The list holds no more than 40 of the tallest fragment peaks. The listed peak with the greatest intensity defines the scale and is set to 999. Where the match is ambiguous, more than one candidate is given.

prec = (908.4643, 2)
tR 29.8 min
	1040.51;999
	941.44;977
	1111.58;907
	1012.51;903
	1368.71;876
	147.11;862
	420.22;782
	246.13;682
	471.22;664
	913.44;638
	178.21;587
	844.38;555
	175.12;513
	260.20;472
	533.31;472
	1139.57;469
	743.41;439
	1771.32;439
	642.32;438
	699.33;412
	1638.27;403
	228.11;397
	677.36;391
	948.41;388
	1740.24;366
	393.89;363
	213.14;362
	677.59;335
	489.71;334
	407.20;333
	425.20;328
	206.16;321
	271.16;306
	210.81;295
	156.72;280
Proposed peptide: RNEIEGNQVVGSLC(+57.02)IK - very strong, 99%
Mods: carbamidomethylation on C14 | Elemental formula: C75H130N24O26S | Theoretical neutral mass: 1814.9309 Da | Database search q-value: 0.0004 | Neutral mass: 1814.914 Da | Order not shown by the fragments: R1-E5, N7-Q8, G11-S12
What each peak is:
  147.11 y1
  260.20 y2
  420.22 y3
  471.22 b8^2
  533.31 y4
  642.32 b5
  677.36 y6
  699.33 b6
  913.44 a8
  941.44 b8
  1012.51 a9
  1040.51 b9
  1111.58 a10
  1139.57 b10

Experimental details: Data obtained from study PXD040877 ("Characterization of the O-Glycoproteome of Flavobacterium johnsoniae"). The origin of the sample is Flavobacterium johnsoniae UW101. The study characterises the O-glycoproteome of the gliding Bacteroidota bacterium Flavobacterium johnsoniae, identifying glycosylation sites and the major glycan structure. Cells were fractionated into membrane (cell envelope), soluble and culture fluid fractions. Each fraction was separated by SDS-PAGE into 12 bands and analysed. Conditions of this sample: strain: UW101; material: soluble fraction; extract: SDS-PAGE gel bands, trypsin digest. The proteins had been digested by trypsin. Instrument used: Orbitrap Fusion Lumos.